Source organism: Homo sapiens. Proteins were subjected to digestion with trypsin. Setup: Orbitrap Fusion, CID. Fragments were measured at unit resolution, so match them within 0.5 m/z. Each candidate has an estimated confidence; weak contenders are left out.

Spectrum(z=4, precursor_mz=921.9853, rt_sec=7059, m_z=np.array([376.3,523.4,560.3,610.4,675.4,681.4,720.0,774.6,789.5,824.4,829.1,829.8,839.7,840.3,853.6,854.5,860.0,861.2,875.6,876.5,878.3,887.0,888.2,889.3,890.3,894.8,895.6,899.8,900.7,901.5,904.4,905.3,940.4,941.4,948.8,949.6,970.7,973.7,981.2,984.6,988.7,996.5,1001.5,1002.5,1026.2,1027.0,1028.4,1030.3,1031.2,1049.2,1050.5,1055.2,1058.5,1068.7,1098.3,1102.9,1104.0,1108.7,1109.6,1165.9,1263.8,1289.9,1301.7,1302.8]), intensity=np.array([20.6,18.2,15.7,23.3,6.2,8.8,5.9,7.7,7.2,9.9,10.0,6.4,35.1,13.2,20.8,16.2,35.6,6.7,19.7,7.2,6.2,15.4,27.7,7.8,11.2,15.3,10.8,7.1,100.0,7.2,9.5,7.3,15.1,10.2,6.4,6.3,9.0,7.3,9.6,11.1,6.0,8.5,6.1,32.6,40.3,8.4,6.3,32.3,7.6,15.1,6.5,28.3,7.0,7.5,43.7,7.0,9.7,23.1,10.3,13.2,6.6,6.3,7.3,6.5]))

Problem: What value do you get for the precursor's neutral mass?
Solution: The value is 3683.912 Da, the product of (m/z − 1.00728) and 4.

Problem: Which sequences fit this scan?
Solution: (+229.16)-TQTPPVSPAPQPTEERLPSSPVYEDAASFK(+229.16)
Reliability: 0.99

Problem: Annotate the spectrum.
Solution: y1 (376.3); y2 (523.4); y3 (610.4); y4 (681.4); y7 (996.5); y15 2+ (948.8); y21 3+ (860.0); b3 (560.3); b6 (853.6); b9 (1108.7); b16 2+ (973.7); b17 2+ (1030.3); b20 2+ (1165.9); b22 2+ (1263.8); y17-H2O 2+ (1068.7); b9 13C (1109.6)

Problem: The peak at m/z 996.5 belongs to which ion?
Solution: The m/z 996.5 peak is y7, meaning the last 7 residues (EDAASFK), charge 1+.

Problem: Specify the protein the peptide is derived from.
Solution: Src substrate cortactin (CTTN, Q14247), residues 399 to 428.